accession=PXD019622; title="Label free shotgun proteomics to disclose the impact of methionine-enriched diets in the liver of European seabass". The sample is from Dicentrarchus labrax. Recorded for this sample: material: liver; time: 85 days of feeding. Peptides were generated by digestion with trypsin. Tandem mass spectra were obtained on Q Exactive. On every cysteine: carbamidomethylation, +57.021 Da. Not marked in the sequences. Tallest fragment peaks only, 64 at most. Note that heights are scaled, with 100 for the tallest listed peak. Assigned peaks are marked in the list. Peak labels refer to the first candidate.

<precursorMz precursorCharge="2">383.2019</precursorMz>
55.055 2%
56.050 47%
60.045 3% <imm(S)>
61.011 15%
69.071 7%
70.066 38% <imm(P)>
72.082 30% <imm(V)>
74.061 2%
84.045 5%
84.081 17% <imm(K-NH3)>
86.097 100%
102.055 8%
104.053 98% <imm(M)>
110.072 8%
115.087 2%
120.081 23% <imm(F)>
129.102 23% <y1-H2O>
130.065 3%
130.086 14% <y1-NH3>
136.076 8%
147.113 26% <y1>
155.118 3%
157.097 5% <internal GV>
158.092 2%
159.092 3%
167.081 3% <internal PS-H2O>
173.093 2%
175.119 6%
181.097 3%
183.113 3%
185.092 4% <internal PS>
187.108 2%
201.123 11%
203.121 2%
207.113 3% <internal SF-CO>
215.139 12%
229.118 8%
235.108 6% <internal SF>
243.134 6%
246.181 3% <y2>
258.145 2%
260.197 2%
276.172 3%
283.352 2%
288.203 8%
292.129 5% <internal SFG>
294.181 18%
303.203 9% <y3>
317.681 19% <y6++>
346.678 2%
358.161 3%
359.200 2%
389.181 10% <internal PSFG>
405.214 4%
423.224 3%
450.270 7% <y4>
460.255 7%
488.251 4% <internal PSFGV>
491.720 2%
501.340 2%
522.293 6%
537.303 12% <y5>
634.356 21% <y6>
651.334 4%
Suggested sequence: MPSFGVK - 99%
Mods: none; Chemical formula: C35H56N8O9S; Mass error: +0.2 ppm; Explained intensity: 53%; Protein match: PDZ domain-containing protein (A0A8P4KK15); Observed mass: 764.389 Da